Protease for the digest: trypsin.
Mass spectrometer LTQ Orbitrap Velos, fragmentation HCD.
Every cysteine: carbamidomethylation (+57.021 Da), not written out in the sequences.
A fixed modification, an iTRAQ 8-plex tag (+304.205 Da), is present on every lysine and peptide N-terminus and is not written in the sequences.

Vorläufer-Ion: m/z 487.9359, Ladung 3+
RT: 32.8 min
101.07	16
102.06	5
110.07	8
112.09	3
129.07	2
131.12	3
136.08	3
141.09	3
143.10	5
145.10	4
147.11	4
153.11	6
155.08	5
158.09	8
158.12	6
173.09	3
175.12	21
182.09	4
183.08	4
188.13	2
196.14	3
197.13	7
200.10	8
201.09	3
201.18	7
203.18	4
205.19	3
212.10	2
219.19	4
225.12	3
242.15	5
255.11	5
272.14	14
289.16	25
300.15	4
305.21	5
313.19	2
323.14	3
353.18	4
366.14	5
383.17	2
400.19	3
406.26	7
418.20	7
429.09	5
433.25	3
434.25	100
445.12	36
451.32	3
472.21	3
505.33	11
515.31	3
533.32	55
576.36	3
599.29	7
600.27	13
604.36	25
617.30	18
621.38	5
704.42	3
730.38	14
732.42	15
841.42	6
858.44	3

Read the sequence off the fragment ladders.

The neutral mass of the precursor (m/z 487.9359, 3+) is 1460.786 Da.

y fragments, read from the C-terminus, starting with one water and one proton (19.018):
y1 175.12: +156.10 = R
y2 289.16: +114.04 = N
y3 418.20: +129.04 = E
y5 617.30: +199.10 = a gap, perhaps A + Q
y6 730.38: +113.08 = L/I
y7 858.44: +128.06 = Q
From the last y ion up to MH+: 603.35 = a gap, perhaps L/I + W, after taking off the terminal +304.21

b ladder from the N-terminus, baseline proton = 1.007:
b1 434.25: +433.24 = E with the terminal +304.21
b2 533.32: +99.07 = V
b3 604.36: +71.04 = A
b4 732.42: +128.06 = Q

Partial sequence: EVAQL(199.10 Da)ENR. L = Leu or Ile.

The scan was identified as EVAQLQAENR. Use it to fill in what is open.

199.10 Da is QA, whose residues add up to 199.096.
The whole peptide comes to 1460.789 Da, against 1460.786 measured.

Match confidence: very strong
Peaks accounted for: {"175.12": "y1", "289.16": "y2", "418.20": "y3", "617.30": "y5", "730.38": "y6", "858.44": "y7", "434.25": "b1", "533.32": "b2", "604.36": "b3", "732.42": "b4", "158.09": "y1-17", "272.14": "y2-17", "400.19": "y3-18", "201.09": "y3-17(2+)", "472.21": "y4-17", "599.29": "y5-18", "600.27": "y5-17", "300.15": "y5-18(2+)", "841.42": "y7-17", "515.31": "b2-18", "406.26": "a1", "505.33": "a2", "576.36": "a3", "704.42": "a4", "200.10": "int(AQ)", "242.15": "int(QL)", "313.19": "int(AQL)", "101.07": "Imm-Q", "102.06": "Imm-E", "112.09": "Imm-R-17", "305.21": "whole tag"}